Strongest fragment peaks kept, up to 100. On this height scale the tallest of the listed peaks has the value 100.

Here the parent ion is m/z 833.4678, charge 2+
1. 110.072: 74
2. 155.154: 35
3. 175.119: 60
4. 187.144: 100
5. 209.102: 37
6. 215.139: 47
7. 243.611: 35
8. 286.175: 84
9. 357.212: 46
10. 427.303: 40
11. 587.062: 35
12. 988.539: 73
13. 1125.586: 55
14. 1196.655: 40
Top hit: TLAAIAHGLSDNLITR
Confidence: 0.90
Share of listed intensity explained: 68%; Cleavages seen: 5 of 15; Species: Cupriavidus necator
Ions assigned: H immonium at 110.07; y1 at 175.12; a2 at 187.14; int. AH at 209.10; b2 at 215.14; b3 at 286.18; b4 at 357.21; y9 at 988.54

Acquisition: Source organism: Cupriavidus necator H16. Proteins were subjected to digestion with trypsin. MS instrument: Q Exactive HF. Fragment peaks have been charge-reduced to 1+ wherever their charge could be determined.